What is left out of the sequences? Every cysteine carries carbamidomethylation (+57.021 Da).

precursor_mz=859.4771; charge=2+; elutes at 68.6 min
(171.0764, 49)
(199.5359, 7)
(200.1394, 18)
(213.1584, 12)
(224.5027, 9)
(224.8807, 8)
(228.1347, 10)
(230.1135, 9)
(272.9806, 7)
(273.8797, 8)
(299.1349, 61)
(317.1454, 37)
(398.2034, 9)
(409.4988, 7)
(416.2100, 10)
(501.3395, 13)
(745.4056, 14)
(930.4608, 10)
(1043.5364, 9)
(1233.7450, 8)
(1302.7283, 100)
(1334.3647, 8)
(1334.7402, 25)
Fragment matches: y4 501.3395; y6 +ED 745.4056; y11 1302.7283; b3 +STQ 317.1454; b4 +V 416.2100; b2-H2O 171.0764; b3-H2O 299.1349; b4-H2O 398.2034; QV-CO internal 200.1394; QV internal 228.1347; TQ internal 230.1135
Interpretation: STQVPSFLLEDQLLK (confidence 90%)
Mods: none
Calculated mass: 1716.9298 Da
Matched intensity: 74%
Backbone bonds with an ion: 4 of 14
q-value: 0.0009
Organism: Sordaria macrospora
Observed mass: 1716.940 Da

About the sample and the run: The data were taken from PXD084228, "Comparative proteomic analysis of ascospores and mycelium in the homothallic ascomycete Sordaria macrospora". Organism(s): Sordaria macrospora. The sample: genotype: wild type; medium: SWG medium. The proteins were cleaved with trypsin. For these measurements the instrument was Q Exactive HF and fragmentation was done by HCD.